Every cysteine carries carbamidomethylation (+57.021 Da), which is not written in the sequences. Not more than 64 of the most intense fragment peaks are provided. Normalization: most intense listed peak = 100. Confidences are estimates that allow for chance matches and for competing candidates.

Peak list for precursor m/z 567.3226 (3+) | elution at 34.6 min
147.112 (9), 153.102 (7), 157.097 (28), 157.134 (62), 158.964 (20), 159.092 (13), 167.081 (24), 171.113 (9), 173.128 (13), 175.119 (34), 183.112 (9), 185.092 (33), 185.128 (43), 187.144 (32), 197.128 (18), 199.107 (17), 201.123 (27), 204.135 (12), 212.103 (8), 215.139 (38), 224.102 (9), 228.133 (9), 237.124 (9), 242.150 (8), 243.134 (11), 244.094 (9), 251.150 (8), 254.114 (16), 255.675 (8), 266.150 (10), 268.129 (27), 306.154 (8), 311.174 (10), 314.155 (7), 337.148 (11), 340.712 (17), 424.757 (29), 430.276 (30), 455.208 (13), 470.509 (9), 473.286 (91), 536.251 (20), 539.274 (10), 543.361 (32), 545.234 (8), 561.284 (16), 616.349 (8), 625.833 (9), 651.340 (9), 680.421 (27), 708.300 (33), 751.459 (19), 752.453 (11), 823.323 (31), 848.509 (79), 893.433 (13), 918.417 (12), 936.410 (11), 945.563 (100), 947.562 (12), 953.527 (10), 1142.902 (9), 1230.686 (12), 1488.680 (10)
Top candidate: ALTPSPSTPPAHLALAR (0.99)
Mods: none
Precursor mass error: +2.5 ppm
Share of listed intensity explained: 61%
Source protein: PCI domain-containing protein (MMYC01_208619, A0A175VVG9)
Termini: one end was not made by the enzyme
Residues whose order the peaks leave open: A1-L2, T3-S5, P6-T8, A14-A16
Marked peaks:
ion	m/z
y1	175.12
y4	430.28
y5	543.36
y6	680.42
y6^2+	340.71
y7	751.46
y8	848.51
y8^2+	424.76
y9	945.56
y9^2+	473.29
y12	1230.69
b2	185.13
a2	157.13
PS-CO internal	157.10
PS-H2O internal	167.08
TP-CO internal	171.11
PS internal	185.09
LT-CO internal	187.14
LT-H2O internal	197.13
TP internal	199.11
LT internal	215.14
HL internal	251.15
PPA internal	266.15
PAH internal	306.15

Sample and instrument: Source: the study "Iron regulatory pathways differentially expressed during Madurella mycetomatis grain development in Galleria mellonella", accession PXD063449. organism=Madurella mycetomatis. Sample details: strain: MM55; material: mycelia; treatment: iron limitation; time: 7 days; medium: iron-deplete yeast nitrogen base with glucose and glutamine, pH 6.5; extract: SDS lysate, FASP tryptic digest. Peptides were generated by digestion with trypsin. Acquired on Q Exactive with HCD.